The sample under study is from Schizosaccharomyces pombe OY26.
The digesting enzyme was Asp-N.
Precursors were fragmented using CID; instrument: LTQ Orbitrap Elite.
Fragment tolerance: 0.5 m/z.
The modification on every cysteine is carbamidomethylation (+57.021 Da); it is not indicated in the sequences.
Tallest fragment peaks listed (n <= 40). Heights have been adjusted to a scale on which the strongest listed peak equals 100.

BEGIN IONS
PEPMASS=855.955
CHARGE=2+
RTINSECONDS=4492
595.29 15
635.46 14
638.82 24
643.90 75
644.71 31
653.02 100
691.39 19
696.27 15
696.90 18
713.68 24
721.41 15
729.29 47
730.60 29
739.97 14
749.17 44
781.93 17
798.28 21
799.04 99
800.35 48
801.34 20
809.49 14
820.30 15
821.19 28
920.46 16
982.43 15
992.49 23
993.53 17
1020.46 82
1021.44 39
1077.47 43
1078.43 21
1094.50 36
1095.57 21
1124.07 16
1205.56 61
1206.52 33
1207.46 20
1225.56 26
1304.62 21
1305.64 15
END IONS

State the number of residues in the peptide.
Its length is 17 residues.

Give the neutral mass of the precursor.
The expression (m/z − 1.00728) × 2 evaluates to 1709.895 Da.

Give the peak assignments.
y7	691.39
y10 +AGY	982.43
y12 +SR	1225.56
y15++ +ASL	749.17
y16++ +V	798.28
b7	729.29
b8 +A	800.35
b10 +GY	1020.46
b11 +G	1077.47
b12 +K	1205.56
b13 +V	1304.62
b13++	653.02
b14++ +S	696.27
a10	992.49
b15++ or y15-H2O++	739.97
b8 isotope	801.34
b10 isotope	1021.44
b11 isotope	1078.43
b12 isotope	1206.52
b13 isotope	1305.64

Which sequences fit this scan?
DVASLSRAGYGKVSSTL
How sure: confident, 99%
Lower-ranked matches: nothing close

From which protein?
Aminopeptidase 1 (ape1, Q9USX1), residues 585 to 601.

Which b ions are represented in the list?
b7, b8, b10, b11, b12, b13 and b14.

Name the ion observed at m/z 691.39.
Ion: y7. m/z: 691.39. Corresponds to the last 7 residues (GKVSSTL), charge 1+.